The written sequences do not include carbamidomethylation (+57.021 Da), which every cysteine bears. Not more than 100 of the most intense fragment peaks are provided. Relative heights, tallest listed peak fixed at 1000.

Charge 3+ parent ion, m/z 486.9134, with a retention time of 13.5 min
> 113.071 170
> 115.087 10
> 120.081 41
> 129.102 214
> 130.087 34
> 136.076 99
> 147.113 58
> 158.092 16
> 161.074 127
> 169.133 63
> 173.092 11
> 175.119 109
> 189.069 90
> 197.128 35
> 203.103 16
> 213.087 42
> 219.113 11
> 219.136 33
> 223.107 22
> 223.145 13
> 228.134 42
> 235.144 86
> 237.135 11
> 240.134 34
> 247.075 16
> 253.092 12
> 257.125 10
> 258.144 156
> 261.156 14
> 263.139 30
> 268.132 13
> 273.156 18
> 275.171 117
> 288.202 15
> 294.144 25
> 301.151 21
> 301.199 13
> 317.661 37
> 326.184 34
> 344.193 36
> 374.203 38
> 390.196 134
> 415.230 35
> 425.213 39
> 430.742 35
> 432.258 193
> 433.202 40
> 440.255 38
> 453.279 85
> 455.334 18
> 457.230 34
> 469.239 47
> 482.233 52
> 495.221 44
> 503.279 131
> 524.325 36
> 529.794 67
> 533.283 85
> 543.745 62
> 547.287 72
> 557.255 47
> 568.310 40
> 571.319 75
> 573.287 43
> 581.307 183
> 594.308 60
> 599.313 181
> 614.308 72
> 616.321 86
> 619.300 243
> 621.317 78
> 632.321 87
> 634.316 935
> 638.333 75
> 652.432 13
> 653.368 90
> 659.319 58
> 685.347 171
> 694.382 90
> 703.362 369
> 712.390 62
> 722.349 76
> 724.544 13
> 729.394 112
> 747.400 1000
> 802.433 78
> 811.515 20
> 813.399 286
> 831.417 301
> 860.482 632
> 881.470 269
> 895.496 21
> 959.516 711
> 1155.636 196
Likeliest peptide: GMDPVKQAEIDQK
Probability: 0.99
Mods: none; Calculated mass: 1457.7184 Da; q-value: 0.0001; Precursor neutral mass: 1457.718 Da; Order not shown by the fragments: G1-M2
Interpreted peaks:
129.102 y1-18
130.087 y1-17
147.113 y1
161.074 a2
189.069 b2
258.144 y2-17
275.171 y2
390.196 y3
453.279 int(PVKQ)
503.279 y4
529.794 y9^2+
614.308 y5-18
632.321 y5
685.347 y6-18
703.362 y6
813.399 y7-18
831.417 y7
959.516 y8
1155.636 y10

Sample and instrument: The sample originates from Chlamydomonas reinhardtii. Sample details: material: cells, membrane-enriched pellet; treatment: control (UV-B blocked); time: 16 h; medium: High Salt Medium. The proteins were cleaved with trypsin. MS/MS acquired on Q Exactive HF.